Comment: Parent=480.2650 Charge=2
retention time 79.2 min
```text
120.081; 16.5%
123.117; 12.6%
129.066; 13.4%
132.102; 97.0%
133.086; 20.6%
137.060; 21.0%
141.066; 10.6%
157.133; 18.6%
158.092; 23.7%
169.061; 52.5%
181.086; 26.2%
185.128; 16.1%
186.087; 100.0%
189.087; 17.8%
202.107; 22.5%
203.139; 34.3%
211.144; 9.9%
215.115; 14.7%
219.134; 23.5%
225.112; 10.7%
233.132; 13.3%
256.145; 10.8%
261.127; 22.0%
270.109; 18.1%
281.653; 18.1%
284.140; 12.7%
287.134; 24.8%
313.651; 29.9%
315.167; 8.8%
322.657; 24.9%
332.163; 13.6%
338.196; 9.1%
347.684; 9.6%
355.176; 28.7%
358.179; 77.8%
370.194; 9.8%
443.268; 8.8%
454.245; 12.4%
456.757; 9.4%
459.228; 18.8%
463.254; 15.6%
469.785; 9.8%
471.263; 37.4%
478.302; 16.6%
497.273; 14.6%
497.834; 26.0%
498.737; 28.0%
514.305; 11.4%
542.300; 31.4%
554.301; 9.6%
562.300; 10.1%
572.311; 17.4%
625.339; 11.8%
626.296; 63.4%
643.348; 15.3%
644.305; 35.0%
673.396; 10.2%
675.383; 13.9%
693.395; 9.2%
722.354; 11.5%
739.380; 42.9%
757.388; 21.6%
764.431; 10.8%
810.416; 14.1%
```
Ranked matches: {"GQTPLM[Oxidation]LAI": 0.99}
Elemental formula: C42H74N10O13S | Monoisotopic mass: 958.5158 Da | Mass error: -0.3 ppm | Matched intensity: 58% | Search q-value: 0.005 | From protein: Serine/threonine-protein phosphatase 6 regulatory ankyrin repeat subunit C (ANKRD52, Q8NB46) | Protein's organism: Homo sapiens | Stretches of unproven order: G1-Q2, P4-L5
Fragment annotation: 186.087: b(2); 132.102: y(1); 358.179: internal PLM[Oxidation]; 626.296: b(6)-H2O; 169.061: b(2)-NH3; 739.380: b(7)-H2O; 471.263: parent-H2O++; 644.305: b(6); 203.139: y(2); 542.300: internal PLM[Oxidation]LA; 287.134: b(3); 158.092: a(2); 261.127: internal LM[Oxidation]; 757.388: b(7); 459.228: internal TPLM[Oxidation]; 270.109: b(3)-NH3; 185.128: y(2)-H2O; 463.254: y(4); 497.273: b(5); 810.416: b(8)-H2O; 332.163: internal M[Oxidation]LA; 233.132: internal LM[Oxidation]-CO; 764.431: b(8)-CH4SO; 673.396: y(6); 211.144: internal PL; 693.395: b(7)-CH4SO

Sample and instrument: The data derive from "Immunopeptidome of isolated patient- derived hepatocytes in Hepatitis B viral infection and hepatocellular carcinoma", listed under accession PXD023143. Sampled organism(s): Homo sapiens. Recorded for this sample: extract: HLA-I bound peptides (immunoprecipitation). These peptides were analyzed without prior protease digestion. Instrument: Orbitrap Fusion Lumos, HCD.